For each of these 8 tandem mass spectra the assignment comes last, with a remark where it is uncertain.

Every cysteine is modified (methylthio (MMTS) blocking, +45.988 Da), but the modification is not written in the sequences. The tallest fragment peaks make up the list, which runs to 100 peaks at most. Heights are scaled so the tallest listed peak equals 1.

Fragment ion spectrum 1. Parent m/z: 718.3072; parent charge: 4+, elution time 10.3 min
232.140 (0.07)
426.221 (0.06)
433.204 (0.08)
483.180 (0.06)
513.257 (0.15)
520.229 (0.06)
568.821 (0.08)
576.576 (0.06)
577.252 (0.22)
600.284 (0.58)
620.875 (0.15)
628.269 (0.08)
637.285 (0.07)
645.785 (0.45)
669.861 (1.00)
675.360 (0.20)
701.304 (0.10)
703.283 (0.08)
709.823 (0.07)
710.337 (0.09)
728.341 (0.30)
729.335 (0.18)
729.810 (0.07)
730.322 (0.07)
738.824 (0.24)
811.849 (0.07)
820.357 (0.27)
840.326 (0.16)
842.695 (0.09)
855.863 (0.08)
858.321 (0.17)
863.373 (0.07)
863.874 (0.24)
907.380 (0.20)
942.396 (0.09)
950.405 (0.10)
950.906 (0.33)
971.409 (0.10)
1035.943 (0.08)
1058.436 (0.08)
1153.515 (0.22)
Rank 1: SEQ(deam)HGSSSGLSSSYGQHGSGSHQSSGHGR, fair; alternatively SEQHGSSSGLSSSYGQ(deam)HGSGSHQSSGHGR, speculative
Localization is not certain.
Peak identities under the best match: 232.140 is y2, 426.221 is y4, 433.204 is y8^2, 483.180 is b4, 513.257 is y5, 577.252 is y12^2, 600.284 is y6, 645.785 is y13^2, 701.304 is y14-17^2, 709.823 is y14^2, 710.337 is y7-18, 728.341 is y7, 729.810 is y15-17^2, 858.321 is b9, 863.373 is y17^2, 950.405 is y19^2, 971.409 is b10, 1058.436 is b11, 1153.515 is y12

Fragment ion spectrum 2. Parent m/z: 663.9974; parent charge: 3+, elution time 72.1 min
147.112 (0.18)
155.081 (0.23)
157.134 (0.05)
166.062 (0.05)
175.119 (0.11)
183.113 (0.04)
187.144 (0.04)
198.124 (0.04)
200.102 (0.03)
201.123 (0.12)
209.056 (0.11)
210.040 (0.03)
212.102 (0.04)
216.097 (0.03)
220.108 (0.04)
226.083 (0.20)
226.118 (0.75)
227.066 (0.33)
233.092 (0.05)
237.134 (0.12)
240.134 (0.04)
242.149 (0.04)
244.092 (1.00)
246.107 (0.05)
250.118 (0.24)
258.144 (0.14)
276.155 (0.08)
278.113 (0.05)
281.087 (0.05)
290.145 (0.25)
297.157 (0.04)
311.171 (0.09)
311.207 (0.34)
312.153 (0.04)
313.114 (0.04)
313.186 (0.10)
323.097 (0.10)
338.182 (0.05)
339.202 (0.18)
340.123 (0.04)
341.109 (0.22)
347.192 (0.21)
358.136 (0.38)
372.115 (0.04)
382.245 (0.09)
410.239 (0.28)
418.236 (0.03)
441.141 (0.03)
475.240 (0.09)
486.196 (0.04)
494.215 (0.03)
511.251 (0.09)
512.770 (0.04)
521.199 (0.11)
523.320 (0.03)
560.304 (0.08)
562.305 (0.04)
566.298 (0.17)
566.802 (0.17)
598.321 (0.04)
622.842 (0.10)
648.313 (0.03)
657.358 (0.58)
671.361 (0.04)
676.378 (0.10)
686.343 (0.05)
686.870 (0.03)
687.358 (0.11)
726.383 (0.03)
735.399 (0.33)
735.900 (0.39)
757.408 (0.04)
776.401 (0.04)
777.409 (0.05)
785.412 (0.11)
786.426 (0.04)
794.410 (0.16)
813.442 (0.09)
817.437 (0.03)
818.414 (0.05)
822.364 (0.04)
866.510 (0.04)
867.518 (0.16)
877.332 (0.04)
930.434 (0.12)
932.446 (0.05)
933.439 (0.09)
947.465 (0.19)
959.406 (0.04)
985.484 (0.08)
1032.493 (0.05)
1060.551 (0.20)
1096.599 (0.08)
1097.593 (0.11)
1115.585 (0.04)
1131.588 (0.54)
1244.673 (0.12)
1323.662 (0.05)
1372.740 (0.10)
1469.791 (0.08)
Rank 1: DQNYPGAIAIH(ox)HPNVAEK, good
Peak identities: 147.112 is y1, 155.081 is internal PG, 212.102 is internal PN, 216.097 is a2, 226.083 is b2-18, 226.118 is internal PGA, 227.066 is b2-17, 242.149 is internal GAI, 244.092 is b2, 250.118 is internal NY-28, 258.144 is y2-18, 276.155 is y2, 278.113 is internal NY, 311.171 is internal PNV, 313.186 is internal GAIA, 338.182 is internal AIH(ox), 339.202 is internal PGAI, 340.123 is b3-18, 341.109 is b3-17, 347.192 is y3, 358.136 is b3, 410.239 is internal PGAIA, 475.240 is internal AIH(ox)H, 511.251 is internal PNVAE, 521.199 is b4, 523.320 is internal PGAIAI, 560.304 is y5, 566.298 is y10^2, 566.802 is y10^2 iso1, 622.842 is y11^2, 657.358 is y6, 686.870 is y13^2, 726.383 is y14-18^2, 735.399 is y14^2, 735.900 is y14^2 iso1, 776.401 is y7-18, 794.410 is y7, 930.434 is b9, 947.465 is y8, 1060.551 is y9, 1131.588 is y10, 1244.673 is y11, 1372.740 is y13, 1469.791 is y14

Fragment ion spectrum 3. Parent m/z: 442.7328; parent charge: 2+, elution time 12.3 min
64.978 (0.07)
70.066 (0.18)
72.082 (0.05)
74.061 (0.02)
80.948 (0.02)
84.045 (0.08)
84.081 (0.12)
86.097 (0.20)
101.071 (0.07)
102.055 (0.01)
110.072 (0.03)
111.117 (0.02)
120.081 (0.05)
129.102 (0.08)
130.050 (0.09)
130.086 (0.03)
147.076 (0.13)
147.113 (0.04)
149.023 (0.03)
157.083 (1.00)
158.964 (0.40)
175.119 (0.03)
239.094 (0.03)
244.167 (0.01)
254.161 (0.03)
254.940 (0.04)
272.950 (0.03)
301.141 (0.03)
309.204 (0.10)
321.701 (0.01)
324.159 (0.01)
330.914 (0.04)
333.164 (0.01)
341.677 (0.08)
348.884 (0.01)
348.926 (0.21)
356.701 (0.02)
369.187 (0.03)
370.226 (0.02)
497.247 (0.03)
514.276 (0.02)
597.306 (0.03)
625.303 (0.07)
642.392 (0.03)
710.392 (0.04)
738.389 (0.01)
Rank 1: RPDQQLQ, tentative
Peak identities: 70.066 is Imm-P, 84.045 is Imm-Q-17, 86.097 is Imm-L/I, 101.071 is Imm-Q, 130.050 is y1-17, 147.076 is y1, 254.161 is b2, 369.187 is b3, 497.247 is b4, 597.306 is a5, 625.303 is b5, 710.392 is a6, 738.389 is b6

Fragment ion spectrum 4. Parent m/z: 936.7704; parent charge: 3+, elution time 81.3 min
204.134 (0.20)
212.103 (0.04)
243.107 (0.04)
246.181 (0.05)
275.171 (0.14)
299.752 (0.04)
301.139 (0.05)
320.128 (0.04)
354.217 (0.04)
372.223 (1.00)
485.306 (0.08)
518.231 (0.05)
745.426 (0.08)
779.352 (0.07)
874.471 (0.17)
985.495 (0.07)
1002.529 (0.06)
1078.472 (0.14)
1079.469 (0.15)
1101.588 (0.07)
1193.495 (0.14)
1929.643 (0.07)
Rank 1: GGPPGQFHDNAN(deam)GGQNGTVQEIM(ox)IPAGK, fair
Peak identities: 204.134 is y2, 212.103 is b3, 243.107 is internal QN, 275.171 is y3, 372.223 is y4, 485.306 is y5, 518.231 is internal QEIM(ox), 745.426 is y7, 874.471 is y8, 985.495 is y9-17, 1002.529 is y9, 1078.472 is b11, 1079.469 is b11 iso1, 1101.588 is y10, 1193.495 is b12

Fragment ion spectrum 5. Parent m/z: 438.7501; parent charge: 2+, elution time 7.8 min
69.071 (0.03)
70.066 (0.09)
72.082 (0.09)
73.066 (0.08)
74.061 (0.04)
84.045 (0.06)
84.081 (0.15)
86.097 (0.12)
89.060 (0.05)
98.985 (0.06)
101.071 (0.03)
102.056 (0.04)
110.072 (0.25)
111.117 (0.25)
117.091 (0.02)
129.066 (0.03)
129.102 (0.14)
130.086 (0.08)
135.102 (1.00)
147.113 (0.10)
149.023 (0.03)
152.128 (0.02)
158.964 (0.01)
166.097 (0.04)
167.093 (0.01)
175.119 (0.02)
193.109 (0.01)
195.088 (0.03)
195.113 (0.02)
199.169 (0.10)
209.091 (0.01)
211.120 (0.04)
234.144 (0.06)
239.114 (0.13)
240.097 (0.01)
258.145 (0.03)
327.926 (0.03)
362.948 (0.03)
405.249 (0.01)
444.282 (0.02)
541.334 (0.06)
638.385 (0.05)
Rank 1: HTPPPLSK, firm
Peak identities: 70.066 is Imm-P, 74.061 is Imm-T, 84.081 is Imm-K-17, 86.097 is Imm-L/I, 110.072 is Imm-H, 129.102 is y1-18, 130.086 is y1-17, 147.113 is y1, 211.120 is a2, 234.144 is y2, 239.114 is b2, 405.249 is internal PPPL, 444.282 is y4, 541.334 is y5, 638.385 is y6

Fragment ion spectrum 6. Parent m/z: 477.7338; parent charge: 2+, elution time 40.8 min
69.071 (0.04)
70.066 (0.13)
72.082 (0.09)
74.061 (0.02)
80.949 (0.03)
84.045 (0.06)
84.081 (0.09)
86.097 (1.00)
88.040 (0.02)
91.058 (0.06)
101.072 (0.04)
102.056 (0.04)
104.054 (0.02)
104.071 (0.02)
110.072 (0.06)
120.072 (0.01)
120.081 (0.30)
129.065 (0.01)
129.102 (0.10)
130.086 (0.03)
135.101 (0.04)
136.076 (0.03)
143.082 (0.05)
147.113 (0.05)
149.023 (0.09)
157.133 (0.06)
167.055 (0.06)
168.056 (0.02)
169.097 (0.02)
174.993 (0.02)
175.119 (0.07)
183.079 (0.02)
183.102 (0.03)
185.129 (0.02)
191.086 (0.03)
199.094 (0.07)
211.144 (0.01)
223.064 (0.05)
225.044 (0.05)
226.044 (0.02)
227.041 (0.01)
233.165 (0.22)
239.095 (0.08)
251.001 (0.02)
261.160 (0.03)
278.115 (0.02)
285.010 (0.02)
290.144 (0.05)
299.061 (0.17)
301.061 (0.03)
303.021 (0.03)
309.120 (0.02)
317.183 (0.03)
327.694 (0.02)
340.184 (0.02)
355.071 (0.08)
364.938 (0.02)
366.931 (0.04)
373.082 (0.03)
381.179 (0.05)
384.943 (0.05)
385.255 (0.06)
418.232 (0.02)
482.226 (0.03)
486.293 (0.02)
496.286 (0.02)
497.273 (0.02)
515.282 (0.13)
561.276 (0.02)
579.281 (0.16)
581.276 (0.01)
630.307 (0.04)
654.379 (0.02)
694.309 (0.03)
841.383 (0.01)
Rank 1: IFDPTM(ox)SK, good
Peak identities: 70.066 is Imm-P, 74.061 is Imm-T, 84.081 is Imm-K-17, 86.097 is Imm-L/I, 88.040 is Imm-D, 104.054 is Imm-M, 120.081 is Imm-F, 129.102 is y1-18, 130.086 is y1-17, 147.113 is y1, 233.165 is a2, 261.160 is b2, 290.144 is y5^2, 317.183 is y3-64, 381.179 is y3, 418.232 is y4-64, 482.226 is y4, 515.282 is y5-64, 561.276 is y5-18, 579.281 is y5, 630.307 is y6-64, 694.309 is y6, 841.383 is y7

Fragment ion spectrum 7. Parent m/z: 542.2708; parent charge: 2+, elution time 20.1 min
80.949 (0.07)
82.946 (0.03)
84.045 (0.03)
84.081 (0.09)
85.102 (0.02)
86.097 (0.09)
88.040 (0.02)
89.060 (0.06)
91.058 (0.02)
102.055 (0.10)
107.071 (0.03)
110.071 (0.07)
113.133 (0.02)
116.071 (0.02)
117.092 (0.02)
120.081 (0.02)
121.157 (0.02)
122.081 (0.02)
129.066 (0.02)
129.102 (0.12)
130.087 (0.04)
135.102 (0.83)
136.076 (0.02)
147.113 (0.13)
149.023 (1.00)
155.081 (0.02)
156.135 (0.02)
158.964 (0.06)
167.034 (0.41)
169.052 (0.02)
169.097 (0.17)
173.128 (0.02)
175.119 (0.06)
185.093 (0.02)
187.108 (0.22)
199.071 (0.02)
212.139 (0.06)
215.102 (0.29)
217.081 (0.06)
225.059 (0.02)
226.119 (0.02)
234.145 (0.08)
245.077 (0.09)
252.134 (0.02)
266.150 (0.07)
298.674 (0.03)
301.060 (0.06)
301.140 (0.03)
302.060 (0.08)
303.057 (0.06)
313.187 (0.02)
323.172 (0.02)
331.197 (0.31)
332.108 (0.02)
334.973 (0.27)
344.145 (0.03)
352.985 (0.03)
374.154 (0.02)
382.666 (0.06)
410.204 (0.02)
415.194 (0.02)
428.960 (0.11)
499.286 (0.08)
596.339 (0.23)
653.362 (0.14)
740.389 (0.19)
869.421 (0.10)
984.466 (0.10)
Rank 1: VDESGPPAPSK, firm
Peak identities: 84.045 is Imm-E-18, 84.081 is Imm-K-17, 88.040 is Imm-D, 102.055 is Imm-E, 129.102 is y1-18, 130.087 is y1-17, 147.113 is y1, 187.108 is a2, 215.102 is b2, 234.145 is y2, 252.134 is internal GPP, 266.150 is internal PPA, 298.674 is y6^2, 313.187 is y3-18, 323.172 is internal GPPA, 331.197 is y3, 332.108 is internal DES, 344.145 is b3, 499.286 is y5, 596.339 is y6, 653.362 is y7, 740.389 is y8, 984.466 is y10

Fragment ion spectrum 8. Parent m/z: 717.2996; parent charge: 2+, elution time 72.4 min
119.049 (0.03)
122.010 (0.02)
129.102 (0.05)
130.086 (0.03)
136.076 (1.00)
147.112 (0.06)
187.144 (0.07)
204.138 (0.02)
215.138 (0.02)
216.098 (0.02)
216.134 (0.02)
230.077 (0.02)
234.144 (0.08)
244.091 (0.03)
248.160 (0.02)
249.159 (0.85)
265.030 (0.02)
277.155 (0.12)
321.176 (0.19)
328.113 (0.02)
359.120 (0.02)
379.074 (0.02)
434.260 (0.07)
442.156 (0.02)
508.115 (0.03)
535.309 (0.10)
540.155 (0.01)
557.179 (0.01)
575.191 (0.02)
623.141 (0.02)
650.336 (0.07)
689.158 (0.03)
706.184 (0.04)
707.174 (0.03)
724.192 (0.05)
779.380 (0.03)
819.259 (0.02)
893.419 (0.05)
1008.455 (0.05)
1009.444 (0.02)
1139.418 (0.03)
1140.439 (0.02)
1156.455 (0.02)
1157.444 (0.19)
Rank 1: YICDNQ(deam)DTISSK, good; alternatively YICDN(deam)QDTISSK, speculative
Localization is not certain.
Peak identities under the best match: 129.102 is y1-18, 130.086 is y1-17, 136.076 is Imm-Y, 147.112 is y1, 187.144 is internal TI-28, 215.138 is internal TI, 216.098 is internal NQ(deam)-28, 216.134 is y2-18, 230.077 is internal DN, 234.144 is y2, 244.091 is internal NQ(deam), 249.159 is a2, 265.030 is internal CD, 277.155 is b2, 321.176 is y3, 359.120 is internal DNQ(deam), 379.074 is internal CDN, 434.260 is y4, 508.115 is internal CDNQ(deam), 535.309 is y5, 650.336 is y6, 779.380 is y7, 893.419 is y8, 1008.455 is y9, 1157.444 is y10

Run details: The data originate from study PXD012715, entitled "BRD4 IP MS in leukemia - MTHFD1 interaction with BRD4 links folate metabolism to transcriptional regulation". The biological material was derived from Homo sapiens. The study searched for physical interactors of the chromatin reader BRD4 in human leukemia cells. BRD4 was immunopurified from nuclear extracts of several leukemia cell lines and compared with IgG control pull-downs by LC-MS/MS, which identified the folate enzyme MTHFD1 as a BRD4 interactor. Sample conditions: material: nuclear extract of leukemia cells; extract: BRD4 immunopurification, on-bead digest. The digestion used trypsin. Instrument and fragmentation method: Q Exactive, HCD.